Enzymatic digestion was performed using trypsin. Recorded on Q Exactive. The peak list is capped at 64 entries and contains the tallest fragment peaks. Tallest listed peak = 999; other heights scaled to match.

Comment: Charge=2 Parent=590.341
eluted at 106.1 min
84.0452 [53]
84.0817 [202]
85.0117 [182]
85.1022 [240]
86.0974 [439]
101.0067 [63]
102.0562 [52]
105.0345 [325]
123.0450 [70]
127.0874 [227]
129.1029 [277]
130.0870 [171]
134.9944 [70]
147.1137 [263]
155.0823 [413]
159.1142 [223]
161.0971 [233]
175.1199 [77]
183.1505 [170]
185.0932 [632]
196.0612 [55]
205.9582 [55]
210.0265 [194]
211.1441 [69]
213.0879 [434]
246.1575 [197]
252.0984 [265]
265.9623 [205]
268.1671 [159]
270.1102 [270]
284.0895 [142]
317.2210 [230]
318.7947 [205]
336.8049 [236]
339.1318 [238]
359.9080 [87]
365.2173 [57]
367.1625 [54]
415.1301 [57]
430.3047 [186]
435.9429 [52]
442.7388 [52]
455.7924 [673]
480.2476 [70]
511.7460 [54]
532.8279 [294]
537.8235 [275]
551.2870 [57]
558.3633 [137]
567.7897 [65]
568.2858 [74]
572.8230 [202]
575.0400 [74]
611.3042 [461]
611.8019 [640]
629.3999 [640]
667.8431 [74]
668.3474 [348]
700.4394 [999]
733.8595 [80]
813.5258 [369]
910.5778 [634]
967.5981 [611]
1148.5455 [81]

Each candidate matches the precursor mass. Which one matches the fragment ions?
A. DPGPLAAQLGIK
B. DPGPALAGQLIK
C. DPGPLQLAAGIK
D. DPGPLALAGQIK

A fits best. Counting the matched b and y ions gives 16 for A, 12 for B, 12 for C and 13 for D.

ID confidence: confident
Explained peaks: y7 700.4394; y9²⁺ 455.7924; y6 629.3999; y9 910.5778; a2 185.0932; y10 967.5981; imm(L/I) 86.0974; b2 213.0879; internal PG 155.0823; y8 813.5258; y11²⁺ 532.8279; y1-H2O 129.1029; b3 270.1102; b3-H2O 252.0984; y1 147.1137; y3 317.2210; internal PG-CO 127.0874; imm(K-NH3) 84.0817; y4 430.3047; y1-NH3 130.0870; internal PL-CO 183.1505; internal GPL 268.1671; y5 558.3633; b5 480.2476; internal PL 211.1441; internal PGPL 365.2173; b6 551.2870; b4 367.1625; imm(Q-NH3) 84.0452